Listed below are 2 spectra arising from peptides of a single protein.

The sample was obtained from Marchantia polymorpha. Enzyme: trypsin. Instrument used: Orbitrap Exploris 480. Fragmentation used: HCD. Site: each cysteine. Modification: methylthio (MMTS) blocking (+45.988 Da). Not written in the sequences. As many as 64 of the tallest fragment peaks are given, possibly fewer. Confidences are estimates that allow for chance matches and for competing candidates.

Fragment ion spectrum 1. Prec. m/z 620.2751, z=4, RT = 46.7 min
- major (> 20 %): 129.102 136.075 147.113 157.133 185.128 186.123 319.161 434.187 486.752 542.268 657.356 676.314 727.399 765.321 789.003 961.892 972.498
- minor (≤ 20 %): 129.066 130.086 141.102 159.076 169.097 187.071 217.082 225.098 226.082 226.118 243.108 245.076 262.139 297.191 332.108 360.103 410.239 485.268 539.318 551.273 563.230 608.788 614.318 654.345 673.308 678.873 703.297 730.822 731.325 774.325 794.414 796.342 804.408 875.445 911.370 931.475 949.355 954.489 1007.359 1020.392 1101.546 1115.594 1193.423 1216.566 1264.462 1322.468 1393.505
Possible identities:
1) IAGEGKTDDMDEDEPAKLEN[Deamidated]GDK (prob. 0.99)
Matched peaks:
y1-18 129.102
a2 157.133
y9 972.498
y9^2 486.752
b2 185.128
internal-GK 186.123
y3 319.161
y4 434.187
y1 147.113
y22^3 789.003
y6 676.314
b7 657.356
y10-18^2 542.268
y21^3 765.321
y17^2 961.892
y1-17 130.086
y19^3 703.297
y5 563.230
internal-DE 245.076
y7 804.408
y8 875.445
internal-PAK 297.191
internal-PAKLEN[Deamidated] 654.345
internal-GE 187.071
y9-18 954.489
internal-GE-28 159.076
internal-TDD 332.108
y16^2 911.370
y12^2 673.308
internal-AG 129.066
y10^2 551.273
y11 1216.566
y13^2 13C 731.325
y13^2 730.822
internal-TD 217.082
y2 262.139
y10 1101.546
internal-DED 360.103
internal-PA 169.097
y11^2 608.788
internal-PAKLE 539.318
y14^2 796.342
internal-PA-28 141.102

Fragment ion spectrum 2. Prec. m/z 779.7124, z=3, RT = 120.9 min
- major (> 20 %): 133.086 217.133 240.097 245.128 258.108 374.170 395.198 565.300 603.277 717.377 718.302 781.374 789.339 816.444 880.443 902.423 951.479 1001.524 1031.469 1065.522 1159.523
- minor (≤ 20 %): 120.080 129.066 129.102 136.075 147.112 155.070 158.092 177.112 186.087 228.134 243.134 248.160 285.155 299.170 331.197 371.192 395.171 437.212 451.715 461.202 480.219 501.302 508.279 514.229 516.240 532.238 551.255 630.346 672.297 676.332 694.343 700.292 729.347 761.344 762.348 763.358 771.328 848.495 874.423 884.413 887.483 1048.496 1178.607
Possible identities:
1) PFESAADALEQINAVSEGIM[Oxidation]TK (prob. 0.99)
Matched peaks:
y7 781.374
b8 789.339
y10 1065.522
b7 718.302
y8 880.443
y7-64 717.377
b9 902.423
b3 374.170
y5 565.300
y10-64 1001.524
b11 1159.523
y9 951.479
y3 395.198
a2 217.133
y8-64 816.444
b10 1031.469
internal-EQ 258.108
internal-EQ-18 240.097
b2 245.128
b6 603.277
y6 694.343
y10-17 1048.496
y3-64 331.197
b7-18 700.292
y9-64 887.483
b8-18 771.328
internal-IN 228.134
b5 532.238
b4 461.202
y5-64 501.302
internal-LE 243.134
y11 1178.607
internal-LEQ 371.192
internal-NA 186.087
y2 248.160
internal-NA-28 158.092
internal-NAV 285.155
y1 147.112
b9-18 884.413
y7-18 763.358
a8 761.344
internal-INA 299.170
b5-18 514.229
immonium F 120.080
y6-18 676.332
a9 874.423
y6-64 630.346
y4 508.279
y1-18 129.102

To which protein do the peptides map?
Nucleolar protein 56 (AXG93_2415s1090, A0A176VUP9).

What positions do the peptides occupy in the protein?
PFESAADALEQINAVSEGIMTK (96-117), IAGEGKTDDMDEDEPAKLENGDK (474-496).

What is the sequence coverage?
They cover 45 of 618 residues (7%).